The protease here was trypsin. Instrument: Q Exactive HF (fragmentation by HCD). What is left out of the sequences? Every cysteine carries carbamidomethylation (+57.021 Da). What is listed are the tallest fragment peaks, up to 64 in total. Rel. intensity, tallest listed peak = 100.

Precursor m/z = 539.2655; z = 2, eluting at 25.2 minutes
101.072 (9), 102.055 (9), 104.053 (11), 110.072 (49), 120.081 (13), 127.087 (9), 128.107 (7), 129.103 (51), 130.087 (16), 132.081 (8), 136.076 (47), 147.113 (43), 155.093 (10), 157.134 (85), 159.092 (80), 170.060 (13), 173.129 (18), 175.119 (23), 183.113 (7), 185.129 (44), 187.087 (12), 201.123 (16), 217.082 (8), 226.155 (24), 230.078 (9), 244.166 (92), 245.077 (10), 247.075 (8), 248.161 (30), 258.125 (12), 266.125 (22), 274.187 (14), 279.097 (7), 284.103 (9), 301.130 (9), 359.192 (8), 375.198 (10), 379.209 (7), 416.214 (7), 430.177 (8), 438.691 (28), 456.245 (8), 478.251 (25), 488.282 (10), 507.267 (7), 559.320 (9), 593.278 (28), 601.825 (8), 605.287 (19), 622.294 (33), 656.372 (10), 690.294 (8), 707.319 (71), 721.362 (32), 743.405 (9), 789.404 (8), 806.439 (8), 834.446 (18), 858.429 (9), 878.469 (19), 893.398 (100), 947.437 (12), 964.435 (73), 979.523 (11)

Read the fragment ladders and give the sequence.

The 2+ precursor ion, m/z 539.2655, has neutral mass 1076.516 Da.

y series, C-terminal end first, starting from the mass of water plus a proton (19.018):
y1 147.113: +128.095 = K
y2 248.161: +101.048 = T
y4 478.251: +230.090 = a gap that could be E + T, or M + V
y5 593.278: +115.027 = D
y6 707.319: +114.041 = N
y7 893.398: +186.079 = W
y8 964.435: +71.037 = A
Last y -> MH+ (whole peptide): 113.09 = L/I

So far the sequence reads LAWND<gap 230.090>TK, with masses in place of the unread parts. Each L may be isoleucine.

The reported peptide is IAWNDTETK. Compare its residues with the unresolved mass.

The gap of 230.090 is TE, calculated 230.090.
The peptide's calculated mass is 1076.514 Da.

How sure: 99%
Assigned peaks: imm E = 102.06; y1-H2O = 129.10; y1-NH3 = 130.09; y1 = 147.11; a2 = 157.13; imm W = 159.09; b2 = 185.13; internal DT = 217.08; internal ND = 230.08; y2 = 248.16; internal AW = 258.13; internal WN = 301.13; y3-H2O = 359.19; y7-NH3 2+ = 438.69; y4 = 478.25; y5 = 593.28; y6-NH3 = 690.29; y6 = 707.32; y7 = 893.40; y8 = 964.44